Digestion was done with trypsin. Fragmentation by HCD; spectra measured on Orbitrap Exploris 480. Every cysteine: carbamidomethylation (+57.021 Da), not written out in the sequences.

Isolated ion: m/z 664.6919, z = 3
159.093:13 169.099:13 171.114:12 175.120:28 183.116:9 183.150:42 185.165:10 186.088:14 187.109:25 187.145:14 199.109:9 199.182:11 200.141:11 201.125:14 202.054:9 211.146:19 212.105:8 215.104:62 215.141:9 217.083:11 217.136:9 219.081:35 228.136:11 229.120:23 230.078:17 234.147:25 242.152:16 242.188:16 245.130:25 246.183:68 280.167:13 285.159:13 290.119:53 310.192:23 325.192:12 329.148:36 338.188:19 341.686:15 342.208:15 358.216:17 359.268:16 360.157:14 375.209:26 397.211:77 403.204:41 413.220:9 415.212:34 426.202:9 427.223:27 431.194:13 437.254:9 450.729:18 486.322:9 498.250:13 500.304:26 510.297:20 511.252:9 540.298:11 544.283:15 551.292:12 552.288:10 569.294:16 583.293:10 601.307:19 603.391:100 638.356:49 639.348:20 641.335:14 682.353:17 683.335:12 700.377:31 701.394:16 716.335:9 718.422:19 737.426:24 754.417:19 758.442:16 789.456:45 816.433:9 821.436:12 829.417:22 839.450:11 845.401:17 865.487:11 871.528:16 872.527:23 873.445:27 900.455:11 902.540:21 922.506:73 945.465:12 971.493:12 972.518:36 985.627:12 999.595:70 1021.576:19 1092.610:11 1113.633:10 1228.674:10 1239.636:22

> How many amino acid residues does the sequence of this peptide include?
20 residues in total.

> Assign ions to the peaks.
199.11: y3++ | 219.08: b2 | 228.14: internal AVG | 234.15: y2 | 242.15: internal AAV | 285.16: internal VGQ | 290.12: b3 | 375.21: a4 | 397.21: y3 | 403.20: b4 | 427.22: internal PTVE | 510.30: y4 | 569.29: internal PTVEAA | 583.29: b6-H2O | 601.31: b6 | 638.36: y6 | 700.38: b7 | 737.43: y7 | 829.42: b8 | 865.49: y8 | 900.46: b9 | 922.51: y9 | 971.49: b10 | 1021.58: y10 | 1092.61: y11

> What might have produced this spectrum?
AM[+15.9949]AIPTVEAAVGQVGAIYSK
Certainty: very strong
Probable second peptide in the scan: VDNPIADPFIKV, charge 2, m/z 664.37; its peaks: 215.10: b2 | 246.18: y2 | 329.15: b3 | 359.27: y3 | 426.20: b4 | 603.39: y5 | 718.42: y6 | 789.46: y7 | 902.54: y8 | 999.60: y9 | 1113.63: y10 | 1228.67: y11